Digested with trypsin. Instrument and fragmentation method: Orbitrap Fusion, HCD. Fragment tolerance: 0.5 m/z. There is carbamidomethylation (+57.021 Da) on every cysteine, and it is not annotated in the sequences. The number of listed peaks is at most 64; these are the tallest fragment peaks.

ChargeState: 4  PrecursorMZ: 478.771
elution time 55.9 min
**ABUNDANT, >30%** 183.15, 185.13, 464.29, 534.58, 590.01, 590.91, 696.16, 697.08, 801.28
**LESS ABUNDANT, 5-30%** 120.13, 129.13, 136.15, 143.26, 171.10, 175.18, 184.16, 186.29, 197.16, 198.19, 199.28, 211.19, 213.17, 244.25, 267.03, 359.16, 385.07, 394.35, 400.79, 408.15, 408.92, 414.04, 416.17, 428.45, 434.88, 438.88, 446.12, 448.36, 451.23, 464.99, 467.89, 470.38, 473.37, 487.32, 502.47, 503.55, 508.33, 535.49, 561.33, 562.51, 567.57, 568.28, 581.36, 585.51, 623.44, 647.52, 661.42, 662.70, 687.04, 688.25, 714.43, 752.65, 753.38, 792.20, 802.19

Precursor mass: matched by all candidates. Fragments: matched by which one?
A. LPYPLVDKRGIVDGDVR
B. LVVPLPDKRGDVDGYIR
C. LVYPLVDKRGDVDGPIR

The peptide is LVVPLPDKRGDVDGYIR (B). For the b and y ions, the match counts are 8 for A, 15 for B and 6 for C.

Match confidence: very strong
Ion assignments: 175.18 -> y1+, 451.23 -> y3+, 508.33 -> y4+, 623.44 -> y5+, 590.01 -> y10++, 647.52 -> y11++, 696.16 -> y12++, 464.29 -> y12+++, 752.65 -> y13++, 801.28 -> y14++, 534.58 -> y14+++, 567.57 -> y15+++, 213.17 -> b2+, 185.13 -> a2+, 136.15 -> immonium Y